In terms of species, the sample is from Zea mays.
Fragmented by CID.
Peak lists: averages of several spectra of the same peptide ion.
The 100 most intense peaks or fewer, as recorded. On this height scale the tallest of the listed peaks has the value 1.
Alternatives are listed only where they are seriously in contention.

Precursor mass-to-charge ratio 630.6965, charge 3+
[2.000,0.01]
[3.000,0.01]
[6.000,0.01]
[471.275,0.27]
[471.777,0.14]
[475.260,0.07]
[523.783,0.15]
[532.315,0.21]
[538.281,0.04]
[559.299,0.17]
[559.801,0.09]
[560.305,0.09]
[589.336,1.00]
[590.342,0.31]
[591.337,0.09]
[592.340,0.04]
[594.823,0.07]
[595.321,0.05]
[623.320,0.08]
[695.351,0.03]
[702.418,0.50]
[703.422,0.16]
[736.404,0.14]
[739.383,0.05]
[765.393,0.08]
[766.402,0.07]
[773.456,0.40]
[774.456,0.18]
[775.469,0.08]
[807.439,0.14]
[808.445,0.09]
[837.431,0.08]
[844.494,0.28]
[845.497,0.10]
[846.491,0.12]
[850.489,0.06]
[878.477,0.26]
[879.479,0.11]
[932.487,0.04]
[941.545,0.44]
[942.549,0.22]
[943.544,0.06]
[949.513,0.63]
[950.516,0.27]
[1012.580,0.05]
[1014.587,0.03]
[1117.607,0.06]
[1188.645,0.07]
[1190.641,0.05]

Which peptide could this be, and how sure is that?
{"LPLHFQAAAPAALGFLPR": "99%"}

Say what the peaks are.
532.315: y4, 589.336: y5, 702.418: y6, 773.456: y7, 844.494: y8, 941.545: y9, 471.275: y9++, 1012.580: y10, 736.404: b6, 807.439: b7, 878.477: b8, 949.513: b9, 475.260: b9++, 523.783: b10++, 1117.607: b11, 559.299: b11++, 1188.645: b12, 594.823: b12++, 932.487: b9-NH3, 850.489: a8, 623.320: int. PLHFQ, 471.777: y9++ isotope, 559.801: b11++ isotope, 560.305: b11++ 2nd isotope, 590.342: y5 isotope, 591.337: y5 2nd isotope, 592.340: y5 3rd isotope, 595.321: b12++ isotope, 703.422: y6 isotope, 774.456: y7 isotope, 775.469: y7 2nd isotope, 808.445: b7 isotope, 845.497: y8 isotope, 879.479: b8 isotope, 942.549: y9 isotope, 943.544: y9 2nd isotope, 950.516: b9 isotope

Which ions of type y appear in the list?
y4, y5, y6, y7, y8, y9 and y10.

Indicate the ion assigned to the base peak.
m/z 589.336 is identified as y5, representing the last 5 residues (GFLPR), charge 1+.